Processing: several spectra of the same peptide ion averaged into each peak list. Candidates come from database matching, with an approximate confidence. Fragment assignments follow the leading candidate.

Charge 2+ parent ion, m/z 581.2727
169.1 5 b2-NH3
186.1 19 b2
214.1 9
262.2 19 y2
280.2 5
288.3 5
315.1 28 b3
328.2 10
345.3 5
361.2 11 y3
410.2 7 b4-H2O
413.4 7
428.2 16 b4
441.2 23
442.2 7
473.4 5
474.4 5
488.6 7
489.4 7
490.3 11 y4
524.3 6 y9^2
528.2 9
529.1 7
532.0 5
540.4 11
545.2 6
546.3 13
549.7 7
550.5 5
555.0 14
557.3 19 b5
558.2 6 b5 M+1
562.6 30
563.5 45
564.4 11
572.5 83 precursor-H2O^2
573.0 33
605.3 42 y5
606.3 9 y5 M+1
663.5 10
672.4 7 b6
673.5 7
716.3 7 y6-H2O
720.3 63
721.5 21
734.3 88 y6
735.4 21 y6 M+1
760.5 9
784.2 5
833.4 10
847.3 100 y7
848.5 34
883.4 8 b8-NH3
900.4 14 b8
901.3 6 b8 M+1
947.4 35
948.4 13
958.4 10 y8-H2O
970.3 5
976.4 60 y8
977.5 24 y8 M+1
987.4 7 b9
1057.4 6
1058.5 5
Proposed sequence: NAELEDEVSR
Est. probability: 99%
Modifications: none | Molecular formula: C46H76N14O21 | Monoisotopic mass: 1160.5309 Da | Matched intensity: 55% | Taxon: Schizosaccharomyces pombe | Order taken from the database: none

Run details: The sample under study is from Schizosaccharomyces pombe. Ions fragmented via CID. The fragment scans are low resolution (about ±0.5 m/z).